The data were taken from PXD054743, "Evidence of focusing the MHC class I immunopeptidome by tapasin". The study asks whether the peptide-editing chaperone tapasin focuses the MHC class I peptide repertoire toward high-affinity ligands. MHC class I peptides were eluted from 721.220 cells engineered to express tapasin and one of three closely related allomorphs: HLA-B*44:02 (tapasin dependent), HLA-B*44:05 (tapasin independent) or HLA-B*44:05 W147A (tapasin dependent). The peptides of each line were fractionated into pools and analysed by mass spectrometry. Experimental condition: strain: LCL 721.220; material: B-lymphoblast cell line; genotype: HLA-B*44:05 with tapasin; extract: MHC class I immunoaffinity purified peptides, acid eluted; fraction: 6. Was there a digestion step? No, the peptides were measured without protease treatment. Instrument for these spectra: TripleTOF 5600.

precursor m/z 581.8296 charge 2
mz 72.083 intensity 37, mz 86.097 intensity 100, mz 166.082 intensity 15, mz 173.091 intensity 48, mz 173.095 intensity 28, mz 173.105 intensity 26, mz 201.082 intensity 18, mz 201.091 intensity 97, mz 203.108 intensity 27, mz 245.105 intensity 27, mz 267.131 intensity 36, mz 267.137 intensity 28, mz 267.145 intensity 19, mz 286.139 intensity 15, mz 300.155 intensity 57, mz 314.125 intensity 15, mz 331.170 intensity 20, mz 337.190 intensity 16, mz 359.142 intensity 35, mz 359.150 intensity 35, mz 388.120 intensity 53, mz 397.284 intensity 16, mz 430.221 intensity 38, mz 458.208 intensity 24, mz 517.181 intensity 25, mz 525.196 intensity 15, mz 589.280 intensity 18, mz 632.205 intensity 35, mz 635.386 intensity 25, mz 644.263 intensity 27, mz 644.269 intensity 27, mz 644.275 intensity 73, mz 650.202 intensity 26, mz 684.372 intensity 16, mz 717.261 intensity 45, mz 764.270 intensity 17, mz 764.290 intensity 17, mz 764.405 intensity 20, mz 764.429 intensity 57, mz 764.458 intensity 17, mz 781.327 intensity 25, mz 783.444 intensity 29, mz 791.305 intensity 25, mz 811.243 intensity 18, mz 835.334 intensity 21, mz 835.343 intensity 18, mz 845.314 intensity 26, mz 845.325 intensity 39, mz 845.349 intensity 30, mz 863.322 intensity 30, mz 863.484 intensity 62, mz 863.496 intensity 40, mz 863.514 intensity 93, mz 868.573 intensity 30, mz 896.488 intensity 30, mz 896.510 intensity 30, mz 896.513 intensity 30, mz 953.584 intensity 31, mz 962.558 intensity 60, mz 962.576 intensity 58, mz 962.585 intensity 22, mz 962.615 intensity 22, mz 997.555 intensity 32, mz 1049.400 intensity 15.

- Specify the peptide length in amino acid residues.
  It contains 10 residues.

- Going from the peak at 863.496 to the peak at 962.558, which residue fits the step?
  Measured gap 99.062 versus residue mass 99.068: a match to valine (V).

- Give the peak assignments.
  y2 +TF at 267.131 | y5 +RVL at 635.386 | y6 +E at 764.429 | y7 +V at 863.496 | y8 +V at 962.558 | b2 +AE at 201.091 | b3 +V at 300.155 | b6 +VER at 684.372 | b7 +V at 783.444 | b8 +L at 896.513 | b9 +T at 997.555 | a2 at 173.091 | imm(V) at 72.083 | imm(L/I) at 86.097

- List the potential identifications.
  AEVVERVLTF (confidence 0.99)

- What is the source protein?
  F-box only protein 22 (FBXO22, Q8NEZ5), residues 27 to 36.

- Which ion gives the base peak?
  Ion imm(L/I) is the peak at m/z 86.097: the immonium ion of leucine or isoleucine.

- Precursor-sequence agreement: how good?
  The m/z calculates to 581.8270, so the error is +4.5 ppm.

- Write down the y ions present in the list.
  y2, y5, y6, y7 and y8.